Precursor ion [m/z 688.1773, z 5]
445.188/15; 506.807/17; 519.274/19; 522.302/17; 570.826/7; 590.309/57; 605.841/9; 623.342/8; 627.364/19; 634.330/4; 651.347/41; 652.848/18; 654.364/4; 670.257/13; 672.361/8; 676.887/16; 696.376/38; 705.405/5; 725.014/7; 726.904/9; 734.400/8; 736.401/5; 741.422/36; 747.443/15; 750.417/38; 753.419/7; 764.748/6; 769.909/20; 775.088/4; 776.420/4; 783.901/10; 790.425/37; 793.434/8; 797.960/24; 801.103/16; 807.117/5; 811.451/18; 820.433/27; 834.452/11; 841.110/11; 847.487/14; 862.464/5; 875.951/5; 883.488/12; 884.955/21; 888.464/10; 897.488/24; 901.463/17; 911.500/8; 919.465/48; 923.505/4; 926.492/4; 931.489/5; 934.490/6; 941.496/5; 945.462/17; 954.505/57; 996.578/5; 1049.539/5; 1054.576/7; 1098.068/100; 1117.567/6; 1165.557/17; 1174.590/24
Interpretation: AKEVITNRDILVELLSKHTGNSVETVANVMR (0.90)
Molecular formula: C147H254N44O48S
Calculated mass: 3435.8508 Da
Precursor error: -0.2 ppm
Explained intensity: 26%
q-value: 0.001
Measured neutral mass: 3435.850 Da
Stretches of unproven order: A1-I10, V12-E13, L15-S22, T25-V26, N28-R31
Identified fragments:
| m/z | ion |
|---|---|
| 519.274 | y4 |
| 590.309 | y5 |
| 790.425 | y7 |
| 919.465 | y8 |
| 570.826 | b10^2 |
| 627.364 | b11^2 |
| 741.422 | b13^2 |
| 797.960 | b14^2 |
| 807.117 | b22^3 |
| 672.361 | y6-17 |
| 901.463 | y8-18 |

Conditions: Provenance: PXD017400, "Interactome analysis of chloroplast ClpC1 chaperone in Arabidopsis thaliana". Sample: Arabidopsis thaliana. Sample conditions: material: rosette leaf, StrepTactin affinity eluate. The peptides result from digestion with trypsin. Mass spectrometer: Q Exactive.